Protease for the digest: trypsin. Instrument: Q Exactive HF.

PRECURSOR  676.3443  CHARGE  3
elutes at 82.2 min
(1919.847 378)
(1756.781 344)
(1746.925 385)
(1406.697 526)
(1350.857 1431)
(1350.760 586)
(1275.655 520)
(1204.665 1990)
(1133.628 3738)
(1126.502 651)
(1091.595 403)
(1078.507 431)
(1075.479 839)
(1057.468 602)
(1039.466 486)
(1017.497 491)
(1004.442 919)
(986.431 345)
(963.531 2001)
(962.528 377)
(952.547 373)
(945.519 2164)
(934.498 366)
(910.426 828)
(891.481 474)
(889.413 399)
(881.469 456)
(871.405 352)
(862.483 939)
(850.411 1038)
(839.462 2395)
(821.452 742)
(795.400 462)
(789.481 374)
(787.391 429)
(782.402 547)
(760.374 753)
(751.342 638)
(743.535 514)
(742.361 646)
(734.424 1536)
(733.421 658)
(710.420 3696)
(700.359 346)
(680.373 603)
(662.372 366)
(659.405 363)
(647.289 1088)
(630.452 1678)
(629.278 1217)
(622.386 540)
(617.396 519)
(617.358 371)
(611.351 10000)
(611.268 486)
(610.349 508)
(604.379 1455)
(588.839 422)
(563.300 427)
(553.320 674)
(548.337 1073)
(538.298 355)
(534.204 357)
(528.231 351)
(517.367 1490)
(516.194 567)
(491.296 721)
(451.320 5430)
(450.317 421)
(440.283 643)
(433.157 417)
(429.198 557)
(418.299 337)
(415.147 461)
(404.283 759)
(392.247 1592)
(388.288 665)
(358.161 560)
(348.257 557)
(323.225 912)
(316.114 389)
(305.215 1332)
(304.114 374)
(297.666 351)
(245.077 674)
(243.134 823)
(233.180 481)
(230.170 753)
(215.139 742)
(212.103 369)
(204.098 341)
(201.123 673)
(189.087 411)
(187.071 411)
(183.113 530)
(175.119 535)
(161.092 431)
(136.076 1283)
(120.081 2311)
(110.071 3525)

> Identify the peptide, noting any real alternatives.
1. TSDETLLEDAIEVC(cam)K(tmtpro): 99%

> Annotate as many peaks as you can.
y1 = 451.320, y2 = 611.351, y3 = 710.420, y4 = 839.462, y5 = 952.547, b2 = 189.087, b3 = 304.114, b4 = 433.157, b5 = 534.204, b6 = 647.289, b7 = 760.374, b8 = 889.413, b9 = 1004.442, b10 = 1075.479, y2-NH3^2 = 297.666, y4-H2O = 821.452, b4-H2O = 415.147, b5-H2O = 516.194, b6-H2O = 629.278, b7-H2O = 742.361, b8-H2O = 871.405, b9-H2O = 986.431, b10-H2O = 1057.468, a2 = 161.092, int. EDA = 316.114, int. LED = 358.161, int. LEDA = 429.198, whole tag = 305.215